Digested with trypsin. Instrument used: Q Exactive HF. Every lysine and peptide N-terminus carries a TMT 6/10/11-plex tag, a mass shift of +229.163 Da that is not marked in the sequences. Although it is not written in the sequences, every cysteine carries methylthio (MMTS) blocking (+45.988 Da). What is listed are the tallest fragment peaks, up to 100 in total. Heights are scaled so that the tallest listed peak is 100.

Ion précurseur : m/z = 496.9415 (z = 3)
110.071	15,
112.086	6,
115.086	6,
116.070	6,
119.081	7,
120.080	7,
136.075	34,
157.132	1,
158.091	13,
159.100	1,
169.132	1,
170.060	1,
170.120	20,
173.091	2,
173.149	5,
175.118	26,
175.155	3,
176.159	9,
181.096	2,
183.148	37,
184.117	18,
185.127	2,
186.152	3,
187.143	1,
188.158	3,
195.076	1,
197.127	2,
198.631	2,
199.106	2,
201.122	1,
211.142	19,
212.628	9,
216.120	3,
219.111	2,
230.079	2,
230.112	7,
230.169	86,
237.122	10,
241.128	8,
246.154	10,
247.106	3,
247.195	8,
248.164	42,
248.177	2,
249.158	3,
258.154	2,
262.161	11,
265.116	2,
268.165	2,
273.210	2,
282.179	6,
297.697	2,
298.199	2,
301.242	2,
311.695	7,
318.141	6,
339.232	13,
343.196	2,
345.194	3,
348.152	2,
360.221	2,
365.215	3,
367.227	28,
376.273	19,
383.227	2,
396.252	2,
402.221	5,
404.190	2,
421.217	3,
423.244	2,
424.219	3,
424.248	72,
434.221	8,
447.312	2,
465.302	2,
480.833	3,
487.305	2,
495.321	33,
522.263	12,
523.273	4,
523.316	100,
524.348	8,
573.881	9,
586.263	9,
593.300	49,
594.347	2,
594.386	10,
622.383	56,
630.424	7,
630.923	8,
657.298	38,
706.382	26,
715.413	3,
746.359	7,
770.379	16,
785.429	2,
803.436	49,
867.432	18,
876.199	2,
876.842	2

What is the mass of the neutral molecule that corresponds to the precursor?
Result 1487.803 Da; calc: (m/z − 1.00728) × 3.

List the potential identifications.
HGVVPLATYM(+15.99)R, very strong

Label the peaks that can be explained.
b3 (523.32), intact tag (230.17), b2 (424.25), b4 (622.38), y7-64 (803.44), y5-64 (593.30), y5 (657.30), int. PL-28 (183.15), immonium Y (136.08), a3 (495.32), b1 (367.23), y1 (175.12), y6-64 (706.38), int. PL (211.14), y7 (867.43), b1^2+ (184.12), y6 (770.38), immonium H (110.07), y1-17 (158.09), a1 (339.23), y4-64 (522.26), b3^2+ (262.16), a4 (594.39), int. TY-28 (237.12), b2^2+ (212.63), y4 (586.26), y7^2+ (434.22), b4^2+ (311.70), immonium R-17 (112.09), int. PLA (282.18), y7-64^2+ (402.22), y3-64 (421.22), int. TY-18 (247.11), y2-64 (258.15), a2 (396.25), int. TY (265.12), int. VP (197.13), b5^2+ (360.22), int. PLAT (383.23), int. AT (173.09), int. LA (185.13), int. VP-28 (169.13), int. LA-28 (157.13)

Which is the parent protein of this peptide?
Large ribosomal subunit protein eL21 (Rpl21, O09167, Mus musculus), residues 22 to 32; number of other genes with the same peptide: 10.

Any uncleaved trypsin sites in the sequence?
Zero.

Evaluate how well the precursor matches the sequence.
A theoretical m/z of 496.9447 puts the error at -6.4 ppm.